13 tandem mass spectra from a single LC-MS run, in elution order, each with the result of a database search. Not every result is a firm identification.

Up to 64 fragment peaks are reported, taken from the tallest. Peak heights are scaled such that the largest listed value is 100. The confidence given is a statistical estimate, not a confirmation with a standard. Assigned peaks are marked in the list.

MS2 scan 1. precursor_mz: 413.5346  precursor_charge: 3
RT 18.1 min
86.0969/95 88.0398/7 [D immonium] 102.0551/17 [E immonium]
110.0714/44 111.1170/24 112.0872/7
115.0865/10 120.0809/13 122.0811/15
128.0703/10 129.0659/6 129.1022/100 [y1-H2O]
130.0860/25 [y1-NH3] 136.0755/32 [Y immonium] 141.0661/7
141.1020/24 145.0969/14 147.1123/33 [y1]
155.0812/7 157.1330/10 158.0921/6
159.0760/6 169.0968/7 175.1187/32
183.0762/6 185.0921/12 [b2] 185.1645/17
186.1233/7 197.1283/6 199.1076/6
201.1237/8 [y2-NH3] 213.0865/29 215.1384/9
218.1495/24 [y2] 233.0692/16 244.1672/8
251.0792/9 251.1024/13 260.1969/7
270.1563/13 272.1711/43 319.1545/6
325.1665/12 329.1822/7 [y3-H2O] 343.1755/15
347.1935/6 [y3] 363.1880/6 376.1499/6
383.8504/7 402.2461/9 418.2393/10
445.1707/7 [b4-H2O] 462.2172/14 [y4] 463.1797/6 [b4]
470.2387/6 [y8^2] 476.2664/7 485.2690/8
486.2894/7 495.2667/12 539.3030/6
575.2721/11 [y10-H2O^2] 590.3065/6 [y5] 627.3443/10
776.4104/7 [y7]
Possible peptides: {"AP[+15.9949]DYSVKDEAK": "fair"}

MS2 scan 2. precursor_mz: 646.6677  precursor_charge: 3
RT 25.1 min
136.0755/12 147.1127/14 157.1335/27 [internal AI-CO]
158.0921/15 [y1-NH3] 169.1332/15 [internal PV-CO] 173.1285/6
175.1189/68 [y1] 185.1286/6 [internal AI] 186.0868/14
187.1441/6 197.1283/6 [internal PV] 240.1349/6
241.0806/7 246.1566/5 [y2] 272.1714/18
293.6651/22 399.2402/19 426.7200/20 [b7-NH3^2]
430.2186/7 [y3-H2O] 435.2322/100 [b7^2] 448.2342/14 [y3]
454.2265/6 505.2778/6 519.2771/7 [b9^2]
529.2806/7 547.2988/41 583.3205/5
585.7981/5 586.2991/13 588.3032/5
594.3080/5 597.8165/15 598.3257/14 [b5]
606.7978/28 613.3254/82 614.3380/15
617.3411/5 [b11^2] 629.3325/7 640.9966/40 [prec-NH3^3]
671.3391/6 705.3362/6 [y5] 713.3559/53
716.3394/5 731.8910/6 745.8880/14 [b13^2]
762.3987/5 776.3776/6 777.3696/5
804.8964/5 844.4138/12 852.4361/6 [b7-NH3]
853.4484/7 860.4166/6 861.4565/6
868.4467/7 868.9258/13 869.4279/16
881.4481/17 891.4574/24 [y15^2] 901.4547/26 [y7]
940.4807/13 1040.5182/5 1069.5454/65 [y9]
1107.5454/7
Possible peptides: {"RAIQERDPAPVQEW[+15.9949]AR": "good"}

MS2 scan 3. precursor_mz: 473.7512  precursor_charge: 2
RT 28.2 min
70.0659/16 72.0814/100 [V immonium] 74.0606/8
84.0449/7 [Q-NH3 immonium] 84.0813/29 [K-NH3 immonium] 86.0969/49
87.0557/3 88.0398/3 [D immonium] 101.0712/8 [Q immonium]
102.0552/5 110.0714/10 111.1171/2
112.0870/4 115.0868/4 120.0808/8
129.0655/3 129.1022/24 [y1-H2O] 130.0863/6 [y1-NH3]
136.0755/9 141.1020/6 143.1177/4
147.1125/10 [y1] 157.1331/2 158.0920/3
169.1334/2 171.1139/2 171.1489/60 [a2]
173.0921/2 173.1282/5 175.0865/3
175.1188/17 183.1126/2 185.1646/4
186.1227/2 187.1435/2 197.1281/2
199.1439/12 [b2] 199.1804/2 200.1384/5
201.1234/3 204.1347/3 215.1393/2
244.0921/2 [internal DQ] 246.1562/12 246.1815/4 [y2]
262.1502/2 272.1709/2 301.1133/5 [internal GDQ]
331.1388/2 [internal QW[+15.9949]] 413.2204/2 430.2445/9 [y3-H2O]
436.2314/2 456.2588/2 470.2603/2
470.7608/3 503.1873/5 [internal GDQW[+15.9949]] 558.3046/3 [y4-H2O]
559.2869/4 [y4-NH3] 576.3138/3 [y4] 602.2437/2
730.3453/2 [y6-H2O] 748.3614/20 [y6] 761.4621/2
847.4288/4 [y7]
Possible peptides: {"VVGDQW[+15.9949]VK": "fair"}

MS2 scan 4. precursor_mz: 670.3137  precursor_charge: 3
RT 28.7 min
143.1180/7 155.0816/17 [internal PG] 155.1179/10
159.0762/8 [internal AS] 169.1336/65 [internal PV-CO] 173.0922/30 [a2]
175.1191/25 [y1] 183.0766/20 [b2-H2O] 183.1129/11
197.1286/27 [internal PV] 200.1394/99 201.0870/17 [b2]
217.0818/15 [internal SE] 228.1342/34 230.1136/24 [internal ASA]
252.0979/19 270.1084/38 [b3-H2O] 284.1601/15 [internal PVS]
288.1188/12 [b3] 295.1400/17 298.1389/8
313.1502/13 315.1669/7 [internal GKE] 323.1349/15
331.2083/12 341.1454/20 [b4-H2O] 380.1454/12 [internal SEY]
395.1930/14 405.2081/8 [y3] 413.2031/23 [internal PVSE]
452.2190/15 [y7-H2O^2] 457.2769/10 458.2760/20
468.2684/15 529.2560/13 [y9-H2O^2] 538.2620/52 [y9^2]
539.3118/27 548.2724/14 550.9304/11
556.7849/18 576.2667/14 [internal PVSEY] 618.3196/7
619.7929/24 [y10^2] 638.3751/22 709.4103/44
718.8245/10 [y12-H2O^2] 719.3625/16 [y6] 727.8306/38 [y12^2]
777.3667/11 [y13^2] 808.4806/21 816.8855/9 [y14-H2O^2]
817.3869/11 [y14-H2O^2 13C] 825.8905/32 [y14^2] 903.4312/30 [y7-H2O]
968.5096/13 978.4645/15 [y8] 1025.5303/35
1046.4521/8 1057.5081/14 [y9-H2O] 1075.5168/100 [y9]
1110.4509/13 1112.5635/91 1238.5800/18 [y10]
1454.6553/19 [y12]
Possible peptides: {"EASAPVSEYPGW[+15.9949]GKETER": "fair"}

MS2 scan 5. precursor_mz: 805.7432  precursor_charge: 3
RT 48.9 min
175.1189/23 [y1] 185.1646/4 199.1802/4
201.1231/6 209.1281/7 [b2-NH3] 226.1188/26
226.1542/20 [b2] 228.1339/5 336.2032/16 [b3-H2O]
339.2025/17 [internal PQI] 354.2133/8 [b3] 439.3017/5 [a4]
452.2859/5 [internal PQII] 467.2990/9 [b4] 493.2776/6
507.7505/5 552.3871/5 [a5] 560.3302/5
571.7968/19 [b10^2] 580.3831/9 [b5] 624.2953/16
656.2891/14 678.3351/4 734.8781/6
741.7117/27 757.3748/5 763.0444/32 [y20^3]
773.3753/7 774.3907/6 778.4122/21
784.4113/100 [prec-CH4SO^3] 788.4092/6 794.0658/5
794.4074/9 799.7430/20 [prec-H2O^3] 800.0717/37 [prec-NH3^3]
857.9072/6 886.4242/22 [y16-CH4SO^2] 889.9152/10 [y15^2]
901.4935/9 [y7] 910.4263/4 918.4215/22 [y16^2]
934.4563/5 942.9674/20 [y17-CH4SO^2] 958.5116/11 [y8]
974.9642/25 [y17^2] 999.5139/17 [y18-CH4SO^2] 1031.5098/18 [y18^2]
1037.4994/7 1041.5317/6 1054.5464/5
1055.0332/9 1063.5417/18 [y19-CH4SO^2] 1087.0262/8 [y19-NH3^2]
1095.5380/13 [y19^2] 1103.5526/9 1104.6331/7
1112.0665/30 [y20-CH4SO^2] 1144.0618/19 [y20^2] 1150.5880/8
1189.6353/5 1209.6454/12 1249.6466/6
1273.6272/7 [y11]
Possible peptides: {"KPQIIGPQIEPAM[+15.9949]GPPLQYQR with a calcium ion in place of two protons (+37.947 Da); the site is not settled": "good"}

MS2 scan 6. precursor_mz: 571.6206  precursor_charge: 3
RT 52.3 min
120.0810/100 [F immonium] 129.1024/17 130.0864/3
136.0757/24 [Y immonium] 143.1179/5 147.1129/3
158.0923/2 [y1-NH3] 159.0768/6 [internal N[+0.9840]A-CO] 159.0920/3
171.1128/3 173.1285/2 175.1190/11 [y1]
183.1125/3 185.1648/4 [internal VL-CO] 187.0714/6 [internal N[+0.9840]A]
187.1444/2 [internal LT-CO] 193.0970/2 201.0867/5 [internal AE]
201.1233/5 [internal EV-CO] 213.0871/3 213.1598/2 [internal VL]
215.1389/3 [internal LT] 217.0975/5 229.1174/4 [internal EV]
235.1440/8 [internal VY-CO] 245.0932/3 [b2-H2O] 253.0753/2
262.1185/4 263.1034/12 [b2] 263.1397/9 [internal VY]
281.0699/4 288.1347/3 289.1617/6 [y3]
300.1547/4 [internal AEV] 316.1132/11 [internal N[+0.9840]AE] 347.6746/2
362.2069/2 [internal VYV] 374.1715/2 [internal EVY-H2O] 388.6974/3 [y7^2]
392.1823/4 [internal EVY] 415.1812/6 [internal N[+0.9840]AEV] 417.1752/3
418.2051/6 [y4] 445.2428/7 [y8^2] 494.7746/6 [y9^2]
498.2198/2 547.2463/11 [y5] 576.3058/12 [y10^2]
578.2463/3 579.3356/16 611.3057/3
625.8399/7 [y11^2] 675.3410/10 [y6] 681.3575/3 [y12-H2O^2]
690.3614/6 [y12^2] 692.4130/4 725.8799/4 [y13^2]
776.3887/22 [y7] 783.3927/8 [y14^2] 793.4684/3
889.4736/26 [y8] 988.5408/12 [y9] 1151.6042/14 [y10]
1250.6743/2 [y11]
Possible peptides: {"FN[+0.9840]AEVYVLTKEEGGR": "firm"}

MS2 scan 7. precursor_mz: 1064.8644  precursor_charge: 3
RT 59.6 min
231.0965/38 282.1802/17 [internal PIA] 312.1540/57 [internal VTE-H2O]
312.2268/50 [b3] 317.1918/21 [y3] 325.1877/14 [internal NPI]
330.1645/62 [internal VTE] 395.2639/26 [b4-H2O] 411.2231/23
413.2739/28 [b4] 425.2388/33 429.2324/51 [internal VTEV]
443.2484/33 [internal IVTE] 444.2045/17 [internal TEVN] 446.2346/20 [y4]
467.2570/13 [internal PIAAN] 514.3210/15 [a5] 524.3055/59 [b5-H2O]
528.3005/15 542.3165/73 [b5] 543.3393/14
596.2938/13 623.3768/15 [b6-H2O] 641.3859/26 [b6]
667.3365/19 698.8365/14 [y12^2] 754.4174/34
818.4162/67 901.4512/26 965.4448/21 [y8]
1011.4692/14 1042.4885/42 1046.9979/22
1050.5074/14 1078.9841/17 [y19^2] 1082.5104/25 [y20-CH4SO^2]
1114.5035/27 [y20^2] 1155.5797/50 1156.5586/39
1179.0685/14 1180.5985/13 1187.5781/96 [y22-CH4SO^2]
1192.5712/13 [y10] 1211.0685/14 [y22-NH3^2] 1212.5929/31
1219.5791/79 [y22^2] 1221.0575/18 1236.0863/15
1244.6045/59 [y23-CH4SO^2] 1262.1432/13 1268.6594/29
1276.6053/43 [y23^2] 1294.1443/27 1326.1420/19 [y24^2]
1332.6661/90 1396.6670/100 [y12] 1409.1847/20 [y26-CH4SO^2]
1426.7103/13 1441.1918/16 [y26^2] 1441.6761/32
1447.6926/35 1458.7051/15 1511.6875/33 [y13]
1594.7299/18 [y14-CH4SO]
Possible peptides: {"VIVTEVNPIAANEALM[+15.9949]DGFQVM[+31.9898]PMKEAAR": "speculative", "VIVTEVNPIAANEALM[+15.9949]DGFQVMPM[+31.9898]KEAAR": "speculative"}

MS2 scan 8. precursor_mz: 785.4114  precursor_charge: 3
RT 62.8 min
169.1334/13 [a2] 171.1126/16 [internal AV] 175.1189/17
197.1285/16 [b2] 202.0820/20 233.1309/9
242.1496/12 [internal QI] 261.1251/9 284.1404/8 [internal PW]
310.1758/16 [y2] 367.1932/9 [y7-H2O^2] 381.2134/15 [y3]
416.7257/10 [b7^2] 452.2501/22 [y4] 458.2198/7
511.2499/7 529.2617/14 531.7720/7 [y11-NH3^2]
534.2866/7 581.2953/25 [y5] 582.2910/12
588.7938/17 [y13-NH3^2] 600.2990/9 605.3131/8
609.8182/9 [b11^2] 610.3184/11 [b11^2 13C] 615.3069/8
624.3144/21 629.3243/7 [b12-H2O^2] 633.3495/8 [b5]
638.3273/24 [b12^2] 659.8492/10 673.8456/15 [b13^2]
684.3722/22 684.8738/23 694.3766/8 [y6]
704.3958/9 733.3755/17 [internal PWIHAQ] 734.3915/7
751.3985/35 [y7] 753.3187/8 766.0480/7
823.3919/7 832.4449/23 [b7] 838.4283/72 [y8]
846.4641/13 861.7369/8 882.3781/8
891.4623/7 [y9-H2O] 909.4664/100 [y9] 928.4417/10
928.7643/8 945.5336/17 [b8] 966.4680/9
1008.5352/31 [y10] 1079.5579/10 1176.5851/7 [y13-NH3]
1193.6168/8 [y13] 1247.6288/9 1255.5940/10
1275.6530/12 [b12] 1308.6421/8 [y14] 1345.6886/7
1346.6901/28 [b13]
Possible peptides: {"VPWIHAQITN[+0.9840]GGAVASGIEAAYK": "firm"}

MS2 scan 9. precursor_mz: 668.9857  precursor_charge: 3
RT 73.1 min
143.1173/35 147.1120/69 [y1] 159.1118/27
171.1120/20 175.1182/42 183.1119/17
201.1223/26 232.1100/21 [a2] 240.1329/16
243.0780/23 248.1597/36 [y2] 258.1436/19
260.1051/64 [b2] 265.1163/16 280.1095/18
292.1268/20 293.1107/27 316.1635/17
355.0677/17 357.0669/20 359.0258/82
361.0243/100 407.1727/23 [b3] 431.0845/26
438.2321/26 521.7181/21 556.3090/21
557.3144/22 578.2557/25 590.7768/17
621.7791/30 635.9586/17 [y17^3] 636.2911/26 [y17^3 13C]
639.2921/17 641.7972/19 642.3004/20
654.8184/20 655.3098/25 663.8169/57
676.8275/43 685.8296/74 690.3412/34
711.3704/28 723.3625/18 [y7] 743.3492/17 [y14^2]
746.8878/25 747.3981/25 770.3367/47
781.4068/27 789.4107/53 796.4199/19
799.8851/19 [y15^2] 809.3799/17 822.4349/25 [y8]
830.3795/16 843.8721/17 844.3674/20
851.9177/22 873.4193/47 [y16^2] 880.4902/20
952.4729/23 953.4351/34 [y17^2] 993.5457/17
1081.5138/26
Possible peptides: {"VC[+57.0215]FIDPTQAIVGAEFATK with a calcium ion in place of two protons (+37.947 Da) (unlocalised)": "tentative"}

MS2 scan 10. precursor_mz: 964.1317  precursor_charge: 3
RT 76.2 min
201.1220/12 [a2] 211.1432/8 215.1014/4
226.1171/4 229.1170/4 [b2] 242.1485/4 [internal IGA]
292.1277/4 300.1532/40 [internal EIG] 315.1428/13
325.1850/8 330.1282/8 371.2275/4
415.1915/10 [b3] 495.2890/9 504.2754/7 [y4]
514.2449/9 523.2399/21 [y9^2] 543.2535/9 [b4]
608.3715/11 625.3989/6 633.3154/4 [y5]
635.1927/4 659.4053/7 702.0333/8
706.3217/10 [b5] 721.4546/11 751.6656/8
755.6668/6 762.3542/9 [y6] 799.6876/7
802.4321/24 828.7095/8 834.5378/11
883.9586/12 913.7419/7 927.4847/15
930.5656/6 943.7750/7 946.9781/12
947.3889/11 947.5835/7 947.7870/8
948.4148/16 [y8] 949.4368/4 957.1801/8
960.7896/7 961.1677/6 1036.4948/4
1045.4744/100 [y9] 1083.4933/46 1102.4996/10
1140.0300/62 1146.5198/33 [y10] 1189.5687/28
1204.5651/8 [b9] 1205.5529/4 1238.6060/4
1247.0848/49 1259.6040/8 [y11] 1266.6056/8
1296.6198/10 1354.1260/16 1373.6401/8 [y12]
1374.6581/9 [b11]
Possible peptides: {"DLWQYQLQEIGAANLTPGEEEELSR selected as M+1": "tentative", "DLWQYQLQEIGAAN[+0.9840]LTPGEEEELSR": "speculative", "DLWQYQLQ[+0.9840]EIGAANLTPGEEEELSR": "speculative", "DLWQYQ[+0.9840]LQEIGAANLTPGEEEELSR": "speculative"}

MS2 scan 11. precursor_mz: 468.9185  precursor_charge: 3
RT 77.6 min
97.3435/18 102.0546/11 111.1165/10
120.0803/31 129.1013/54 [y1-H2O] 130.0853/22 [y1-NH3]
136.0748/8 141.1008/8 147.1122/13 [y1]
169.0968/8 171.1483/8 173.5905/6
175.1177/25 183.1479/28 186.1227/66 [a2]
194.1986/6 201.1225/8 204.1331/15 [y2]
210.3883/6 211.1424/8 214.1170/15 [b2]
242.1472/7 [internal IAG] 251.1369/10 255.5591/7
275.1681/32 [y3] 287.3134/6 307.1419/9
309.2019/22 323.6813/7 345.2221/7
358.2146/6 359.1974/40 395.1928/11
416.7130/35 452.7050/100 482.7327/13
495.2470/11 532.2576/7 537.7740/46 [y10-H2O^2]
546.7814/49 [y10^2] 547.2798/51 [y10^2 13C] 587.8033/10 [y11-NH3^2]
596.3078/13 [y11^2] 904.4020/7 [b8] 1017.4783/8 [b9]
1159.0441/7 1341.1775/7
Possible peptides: {"NVVPILDDLIAGK with a calcium ion in place of two protons (+37.947 Da) (unlocalised)": "good"}

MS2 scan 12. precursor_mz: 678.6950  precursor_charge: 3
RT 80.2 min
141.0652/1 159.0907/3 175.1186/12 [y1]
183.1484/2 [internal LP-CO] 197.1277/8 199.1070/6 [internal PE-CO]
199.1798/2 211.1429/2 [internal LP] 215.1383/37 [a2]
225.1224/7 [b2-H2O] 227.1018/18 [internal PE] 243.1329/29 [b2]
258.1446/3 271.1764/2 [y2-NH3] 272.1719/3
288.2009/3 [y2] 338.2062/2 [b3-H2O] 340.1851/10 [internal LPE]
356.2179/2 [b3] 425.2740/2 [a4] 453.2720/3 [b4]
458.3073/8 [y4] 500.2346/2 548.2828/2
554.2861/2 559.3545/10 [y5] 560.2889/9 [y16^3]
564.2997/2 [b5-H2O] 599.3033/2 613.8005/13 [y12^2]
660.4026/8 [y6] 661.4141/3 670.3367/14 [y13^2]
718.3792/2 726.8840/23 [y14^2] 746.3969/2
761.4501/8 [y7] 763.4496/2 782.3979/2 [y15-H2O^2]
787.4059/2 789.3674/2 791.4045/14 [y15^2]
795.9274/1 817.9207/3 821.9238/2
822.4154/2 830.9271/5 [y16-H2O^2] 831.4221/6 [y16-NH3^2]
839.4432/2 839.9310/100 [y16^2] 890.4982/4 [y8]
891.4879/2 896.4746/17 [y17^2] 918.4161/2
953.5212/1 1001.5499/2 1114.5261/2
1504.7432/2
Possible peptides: {"ELLPEIIGGAEETTTGILR with a sodium ion in place of a proton (+21.982 Da); the site is not settled": "good"}

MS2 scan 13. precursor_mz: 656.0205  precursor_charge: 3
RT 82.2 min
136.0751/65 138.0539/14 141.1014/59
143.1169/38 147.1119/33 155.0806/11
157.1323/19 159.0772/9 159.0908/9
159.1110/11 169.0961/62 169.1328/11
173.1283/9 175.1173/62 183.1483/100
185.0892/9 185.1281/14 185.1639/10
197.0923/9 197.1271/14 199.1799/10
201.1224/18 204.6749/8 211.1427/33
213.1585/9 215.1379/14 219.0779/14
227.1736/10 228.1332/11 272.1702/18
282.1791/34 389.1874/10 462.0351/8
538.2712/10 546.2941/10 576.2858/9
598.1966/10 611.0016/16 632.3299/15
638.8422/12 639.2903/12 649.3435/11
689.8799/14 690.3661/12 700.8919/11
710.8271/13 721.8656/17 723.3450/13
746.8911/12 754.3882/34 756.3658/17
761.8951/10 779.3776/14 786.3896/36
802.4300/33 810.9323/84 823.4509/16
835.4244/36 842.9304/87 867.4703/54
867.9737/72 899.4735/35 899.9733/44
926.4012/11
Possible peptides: no peptide assigned

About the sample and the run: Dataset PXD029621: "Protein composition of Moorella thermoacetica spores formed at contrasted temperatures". Source organism: Moorella thermoacetica ATCC 39073. Sample conditions: strain: ATCC 39073; material: spores; treatment: sporulation at 55 °C; medium: meat liver agar; extract: total spore protein extract. The protein sample was treated with trypsin for digestion. Acquisition details: instrument Exactive Plus, fragmentation HCD.